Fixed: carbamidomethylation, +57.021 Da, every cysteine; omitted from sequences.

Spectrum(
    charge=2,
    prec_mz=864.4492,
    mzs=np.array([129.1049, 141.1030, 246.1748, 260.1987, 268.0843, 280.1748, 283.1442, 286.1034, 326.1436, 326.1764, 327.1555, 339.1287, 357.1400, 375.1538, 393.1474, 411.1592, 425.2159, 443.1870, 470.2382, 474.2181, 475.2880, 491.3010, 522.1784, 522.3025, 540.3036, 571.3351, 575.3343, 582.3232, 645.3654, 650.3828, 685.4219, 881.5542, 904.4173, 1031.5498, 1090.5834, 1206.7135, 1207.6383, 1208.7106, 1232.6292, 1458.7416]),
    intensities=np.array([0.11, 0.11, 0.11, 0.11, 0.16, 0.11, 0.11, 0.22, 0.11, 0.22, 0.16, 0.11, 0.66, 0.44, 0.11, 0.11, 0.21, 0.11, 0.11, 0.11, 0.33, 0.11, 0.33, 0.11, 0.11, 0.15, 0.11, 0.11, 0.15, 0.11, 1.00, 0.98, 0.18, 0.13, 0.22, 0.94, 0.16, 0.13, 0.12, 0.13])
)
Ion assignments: 260.1987 -> y2 +LK, 475.2880 -> y4 +TN, 685.4219 -> y6 +PL, 881.5542 -> y8 +PV, 1206.7135 -> y11 +PDI, 375.1538 -> b4, 522.1784 -> b5 +M(ox), 571.3351 -> y5-NH3, 286.1034 -> b3-H2O, 357.1400 -> b4-H2O, 393.1474 -> int. SSAM(ox)
Sequences that fit:
1) (ac)-SSSAM(ox)PDIPVPLTNLK [strong, 90%]
Modifications: acetylation on the N-terminus and oxidation on M5 | Formula: C75H126N18O26S | Mass error: +1.6 ppm | Matched intensity: 58% | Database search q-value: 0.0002 | Stretches of unproven order: S1-A4, P6-I8, P9-V10, P11-L12, T13-N14, L15-K16

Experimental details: The sample was prepared from Sus scrofa domesticus. The sample: material: spermatozoa. Enzyme: trypsin. What were the spectra measured on? TripleTOF 5600.